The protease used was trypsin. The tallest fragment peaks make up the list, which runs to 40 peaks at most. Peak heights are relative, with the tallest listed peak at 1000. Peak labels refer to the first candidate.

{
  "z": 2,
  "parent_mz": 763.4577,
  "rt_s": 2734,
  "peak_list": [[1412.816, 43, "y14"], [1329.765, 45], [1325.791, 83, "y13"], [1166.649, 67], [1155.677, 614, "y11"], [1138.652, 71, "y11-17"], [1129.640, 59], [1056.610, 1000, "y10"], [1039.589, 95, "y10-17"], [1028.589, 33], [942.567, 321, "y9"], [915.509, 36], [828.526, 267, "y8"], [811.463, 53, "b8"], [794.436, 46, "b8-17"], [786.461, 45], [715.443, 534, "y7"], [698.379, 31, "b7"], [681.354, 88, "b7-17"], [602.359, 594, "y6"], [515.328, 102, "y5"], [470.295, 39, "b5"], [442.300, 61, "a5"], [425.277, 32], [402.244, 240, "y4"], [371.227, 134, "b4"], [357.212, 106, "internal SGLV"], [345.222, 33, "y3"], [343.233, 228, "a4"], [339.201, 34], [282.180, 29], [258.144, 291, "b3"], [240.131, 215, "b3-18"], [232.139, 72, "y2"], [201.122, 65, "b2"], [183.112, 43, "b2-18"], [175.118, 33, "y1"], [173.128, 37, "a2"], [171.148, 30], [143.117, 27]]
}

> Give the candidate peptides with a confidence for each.
1. LSGLVNNLISIGLGR (99%)

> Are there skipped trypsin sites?
None.

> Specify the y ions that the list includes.
y1, y2, y3, y4, y5, y6, y7, y8, y9, y10, y11, y13 and y14.